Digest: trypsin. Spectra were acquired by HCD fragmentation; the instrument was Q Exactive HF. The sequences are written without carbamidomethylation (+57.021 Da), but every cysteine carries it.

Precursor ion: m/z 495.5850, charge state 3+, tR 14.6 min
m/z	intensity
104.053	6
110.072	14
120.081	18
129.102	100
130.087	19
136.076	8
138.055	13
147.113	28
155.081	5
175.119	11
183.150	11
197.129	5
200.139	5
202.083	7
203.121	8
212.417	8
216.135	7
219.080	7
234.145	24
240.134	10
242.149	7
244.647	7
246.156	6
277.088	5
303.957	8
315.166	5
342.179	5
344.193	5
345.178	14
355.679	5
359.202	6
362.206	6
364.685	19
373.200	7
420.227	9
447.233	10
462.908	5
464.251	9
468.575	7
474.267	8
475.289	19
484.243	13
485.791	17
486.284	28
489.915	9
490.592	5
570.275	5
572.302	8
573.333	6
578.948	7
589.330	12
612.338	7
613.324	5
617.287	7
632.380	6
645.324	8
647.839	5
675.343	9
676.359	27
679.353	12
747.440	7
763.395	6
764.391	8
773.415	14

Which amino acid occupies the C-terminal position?
Lysine [K].

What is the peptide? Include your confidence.
#1 KKEFEM(ox)SNLQSK (prob. 99%)

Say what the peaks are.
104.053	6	immonium M
110.072	14	?
120.081	18	immonium F
129.102	100	b2++
130.087	19	y1-NH3
136.076	8	?
138.055	13	?
147.113	28	y1
155.081	5	?
175.119	11	?
183.150	11	?
197.129	5	?
200.139	5	?
202.083	7	internal SN
203.121	8	?
212.417	8	?
216.135	7	y2-H2O
219.080	7	?
234.145	24	y2
240.134	10	?
242.149	7	internal LQ
244.647	7	?
246.156	6	?
277.088	5	internal EM(ox)
303.957	8	?
315.166	5	internal SNL
342.179	5	?
344.193	5	y3-H2O
345.178	14	y3-NH3
355.679	5	?
359.202	6	?
362.206	6	y3
364.685	19	?
373.200	7	?
420.227	9	?
447.233	10	?
462.908	5	?
464.251	9	?
468.575	7	?
474.267	8	?
475.289	19	y4
484.243	13	?
485.791	17	?
486.284	28	?
489.915	9	p-NH3+++
490.592	5	?
570.275	5	?
572.302	8	y5-NH3
573.333	6	?
578.948	7	?
589.330	12	y5
612.338	7	?
613.324	5	?
617.287	7	?
632.380	6	?
645.324	8	b5-NH3
647.839	5	?
675.343	9	?
676.359	27	y6
679.353	12	?
747.440	7	?
763.395	6	?
764.391	8	?
773.415	14	?

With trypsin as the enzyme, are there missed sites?
Uncut after K1 and K2; total 2.